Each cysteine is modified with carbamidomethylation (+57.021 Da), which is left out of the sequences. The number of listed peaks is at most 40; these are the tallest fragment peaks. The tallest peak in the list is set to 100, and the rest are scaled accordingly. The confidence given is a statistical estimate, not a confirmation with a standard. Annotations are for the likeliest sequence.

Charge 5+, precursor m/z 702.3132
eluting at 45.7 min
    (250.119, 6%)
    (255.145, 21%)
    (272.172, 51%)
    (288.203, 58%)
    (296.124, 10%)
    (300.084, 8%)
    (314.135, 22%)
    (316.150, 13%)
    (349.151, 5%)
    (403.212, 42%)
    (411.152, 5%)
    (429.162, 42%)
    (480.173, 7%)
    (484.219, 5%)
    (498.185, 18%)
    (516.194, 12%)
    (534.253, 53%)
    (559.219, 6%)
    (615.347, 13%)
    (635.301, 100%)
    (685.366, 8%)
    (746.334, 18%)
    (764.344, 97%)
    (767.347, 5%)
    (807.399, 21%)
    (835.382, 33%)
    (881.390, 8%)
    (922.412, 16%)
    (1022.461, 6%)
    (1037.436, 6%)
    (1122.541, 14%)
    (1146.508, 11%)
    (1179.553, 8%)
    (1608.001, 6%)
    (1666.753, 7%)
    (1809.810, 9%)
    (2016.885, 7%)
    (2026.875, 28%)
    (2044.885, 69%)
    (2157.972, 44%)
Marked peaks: 255.145 = y2-NH3 | 272.172 = y2 | 296.124 = int(PTD-H2O) | 314.135 = int(PTD) | 349.151 = b3 | 403.212 = y3 | 429.162 = int(PTDD) | 516.194 = int(PTDDS) | 534.253 = y4 | 635.301 = y5 | 746.334 = y6-H2O | 764.344 = y6 | 835.382 = y7 | 922.412 = y8 | 1037.436 = y9 | 2016.885 = a17 | 2026.875 = b17-H2O | 2044.885 = b17 | 2157.972 = b18
Proposed peptide: FSNYSNSVHQQHHVYSEIPTDDSAETMMPR, probability 90%
Monoisotopic mass: 3506.5256 Da
Backbone bonds with an ion: 11 of 29
From protein: Erythrocyte membrane protein, putative (A0A5K4F7L8)
Residues: 1795-1824
Precursor neutral mass: 3506.530 Da
Order not fixed by the main ion series: F1-N3, Y4-E17, P19-D21, P29-R30

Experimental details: Sample from Schistosoma mansoni. Experimental condition: material: esophageal fragment; time: adult, 45 days after mouse infection. The sample was digested using trypsin.